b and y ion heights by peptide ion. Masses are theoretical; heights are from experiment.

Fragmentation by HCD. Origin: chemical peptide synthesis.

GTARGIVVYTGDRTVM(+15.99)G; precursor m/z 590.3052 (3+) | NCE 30
159.076 15 b2
223.075 28 y2
230.114 2 b3
278.664 1 b6(2+)
322.143 3 y3
328.198 7 b7(2+)
376.174 1 y7(2+)
377.732 6 b8(2+)
386.215 4 b4
426.698 7 y8(2+)
443.236 1 b5
459.264 3 b9(2+)
508.229 5 y9(2+)
509.788 5 b10(2+)
538.298 2 b11(2+)
556.320 22 b6
579.292 6 y5
655.389 97 b7
673.862 5 b13(2+)
694.319 10 y6
724.386 13 b14(2+)
751.340 69 y7
754.457 100 b8
773.920 29 b15(2+)
847.438 2 b16(2+)
852.388 59 y8
917.520 24 b9
1015.451 28 y9
1114.520 4 y10

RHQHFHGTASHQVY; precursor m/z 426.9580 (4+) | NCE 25
147.587 4 b2(2+)
182.081 50 y1
211.617 3 b3(2+)
280.146 4 b4(2+)
281.150 9 y2
281.809 8 b6(3+)
294.167 7 b2
300.816 4 b7(3+)
334.499 6 b8(3+)
352.672 9 y6(2+)
353.680 4 b5(2+)
387.188 1 b10(3+)
409.208 2 y3
422.210 11 b6(2+)
432.875 38 b11(3+)
450.720 7 b7(2+)
475.561 100 b12(3+)
500.236 2 y9(2+)
501.244 6 b8(2+)
508.584 14 b13(3+)
536.763 7 b9(2+)
546.267 2 y4
559.285 5 b4
580.279 24 b10(2+)
633.299 2 y5
642.299 2 y11(2+)
648.808 39 b11(2+)
704.336 6 y6
706.353 10 b5
712.838 4 b12(2+)
862.405 2 y8
1159.550 2 b10

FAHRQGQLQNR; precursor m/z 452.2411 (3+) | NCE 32
175.119 17 y1
219.113 5 b2
356.172 10 b3
500.276 100 y8(2+)
568.805 66 y9(2+)
604.324 32 y10(2+)

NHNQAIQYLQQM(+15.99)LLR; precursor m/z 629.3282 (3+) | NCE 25
175.119 19 y1
247.609 1 b4(2+)
252.109 2 b2
283.128 15 b5(2+)
288.203 14 y2
338.694 6 y5(2+)
339.670 19 b6(2+)
366.152 2 b3
401.287 9 y3
402.723 10 y6(2+)
403.699 27 b7(2+)
459.266 13 y7(2+)
485.230 47 b8(2+)
494.211 7 b4
540.797 12 y8(2+)
541.773 12 b9(2+)
548.323 17 y4
565.248 51 b5
604.826 6 y9(2+)
605.802 2 b10(2+)
669.831 5 b11(2+)
676.381 54 y5
678.332 41 b6
743.349 13 b12(2+)
799.891 7 b13(2+)
804.440 100 y6
806.390 66 b7
917.524 36 y7
969.454 53 b8
1080.587 41 y8
1082.538 14 b9
1208.646 10 y9
1210.596 6 b10

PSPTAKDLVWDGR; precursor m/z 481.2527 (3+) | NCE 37
175.119 10 y1
185.092 36 b2
232.140 100 y2
347.167 20 y3
349.179 3 b7(2+)
383.193 1 b4
454.230 4 b5
494.764 7 y8(2+)
530.283 4 y9(2+)
533.247 68 y4
580.807 4 y10(2+)
629.333 9 y11(2+)
632.315 40 y5
672.849 2 y12(2+)
745.399 38 y6
810.436 1 b8
860.426 55 y7
988.521 19 y8
1059.558 20 y9
1160.606 10 y10

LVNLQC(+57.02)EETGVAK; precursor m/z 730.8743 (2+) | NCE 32
147.113 10 y1
213.160 60 b2
218.150 28 y2
317.218 6 y3
327.203 100 b3
374.240 21 y4
440.287 12 b4
447.205 1 y8(2+)
475.287 29 y5
511.235 5 y9(2+)
567.777 4 y10(2+)
604.330 18 y6
624.798 2 y11(2+)
674.332 1 y12(2+)
728.376 1 b6
733.373 21 y7
893.403 67 y8
1021.462 40 y9
1087.509 1 b9
1134.546 21 y10
1144.530 5 b10
1248.589 33 y11
1347.657 2 y12

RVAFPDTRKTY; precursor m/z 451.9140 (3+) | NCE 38
182.081 34 y1
256.177 14 b2
283.129 8 y2
284.166 1 y4(2+)
327.214 100 b3
334.690 38 y5(2+)
392.203 1 y6(2+)
411.224 4 y3
440.730 8 y7(2+)
472.259 6 b8(2+)
474.282 72 b4
536.307 11 b9(2+)
567.325 6 y4
571.335 3 b5
586.830 3 b10(2+)
599.317 1 y10(2+)
668.373 49 y5
686.362 76 b6
783.400 29 y6
787.410 1 b7
880.452 21 y7

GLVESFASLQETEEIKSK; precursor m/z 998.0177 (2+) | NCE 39
147.113 18 y1
171.113 100 b2
234.145 72 y2
270.181 66 b3
362.240 71 y3
475.324 47 y4
604.366 30 y5
733.409 20 y6
834.457 33 y7
963.499 28 y8
1091.558 17 y9
1204.642 20 y10
1291.674 16 y11
1362.711 22 y12

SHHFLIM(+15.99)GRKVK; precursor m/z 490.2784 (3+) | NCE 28
147.113 32 y1
225.098 74 b2
246.181 6 y2
311.658 2 b5(2+)
362.157 9 b3
368.200 3 b6(2+)
424.263 2 y7(2+)
509.226 5 b4
554.339 24 y9(2+)
587.399 3 y5
622.310 6 b5
622.868 100 y10(2+)
661.861 6 b11(2+)
734.434 5 y6
960.602 4 y8

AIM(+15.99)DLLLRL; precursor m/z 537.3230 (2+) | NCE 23
132.102 2 y1
185.128 40 b2
288.203 27 y2
332.164 25 b3
401.287 34 y3
445.262 100 y7(2+)
447.191 16 b4
471.776 71 b8(2+)
501.804 20 y8(2+)
514.371 43 y4
560.275 20 b5
627.455 13 y5
673.359 15 b6
742.482 44 y6
786.443 7 b7
889.518 79 y7
942.544 2 b8
1002.602 1 y8

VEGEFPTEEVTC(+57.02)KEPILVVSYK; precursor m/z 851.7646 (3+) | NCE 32
147.113 15 y1
199.108 6 y3(2+)
229.118 82 b2
286.140 31 b3
310.176 20 y2
397.208 42 y3
415.182 21 b4
496.277 44 y4
562.251 6 b5
595.345 20 y5
708.429 20 y6
718.895 5 y12(2+)
832.950 10 y14(2+)
897.471 13 y15(2+)
918.566 38 y8
947.995 9 y16(2+)
996.522 100 y17(2+)
1070.056 32 y18(2+)
1134.577 5 y19(2+)
1163.088 37 y20(2+)
1175.703 10 y10
1227.609 6 y21(2+)
1335.734 11 y11
1436.782 19 y12
1535.850 8 y13
1664.893 6 y14
1793.935 3 y15
1992.036 3 y17

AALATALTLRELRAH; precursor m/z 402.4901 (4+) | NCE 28
143.081 29 b2
156.077 5 y1
227.114 2 y2
248.653 5 y4(2+)
256.166 9 b3
327.203 1 b4
332.530 1 y8(3+)
370.224 3 y9(3+)
383.215 1 y3
391.225 1 y6(2+)
393.903 3 y10(3+)
427.586 8 y11(3+)
428.250 1 b5
447.767 5 y7(2+)
451.265 3 y12(3+)
496.299 4 y4
498.291 33 y8(2+)
499.287 3 b6
554.833 63 y9(2+)
590.352 94 y10(2+)
625.342 1 y5
640.875 100 y11(2+)
676.394 70 y12(2+)
732.936 1 y13(2+)
1108.659 1 y9

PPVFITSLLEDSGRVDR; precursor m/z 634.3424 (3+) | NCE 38
175.119 46 y1
195.111 9 y3(2+)
195.113 9 b2
290.146 4 y2
294.181 13 b3
345.188 38 y6(2+)
389.214 5 y3
402.702 7 y7(2+)
441.250 12 b4
523.765 6 y9(2+)
554.334 4 b5
580.307 5 y10(2+)
602.337 4 y5
623.823 19 y11(2+)
674.347 52 y12(2+)
689.369 12 y6
730.889 41 y13(2+)
742.413 4 b7
804.423 100 y14(2+)
853.957 33 y15(2+)
855.497 3 b8
902.484 37 y16(2+)
1046.522 3 y9
1347.686 2 y12

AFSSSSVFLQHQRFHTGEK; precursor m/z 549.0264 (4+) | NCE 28
147.113 21 y1
219.113 53 b2
306.145 8 b3
434.225 10 y4
501.759 10 y8(2+)
509.932 9 y12(3+)
542.955 34 y13(3+)
570.289 17 y9(2+)
571.283 7 y5
600.976 38 y15(3+)
629.987 35 y16(3+)
634.318 31 y10(2+)
658.998 88 y17(3+)
690.860 34 y11(2+)
708.020 7 y18(3+)
718.352 6 y6
764.394 100 y12(2+)
813.929 33 y13(2+)
857.445 52 y14(2+)
874.453 6 y7
900.961 62 y15(2+)
944.477 18 y16(2+)
987.993 6 y17(2+)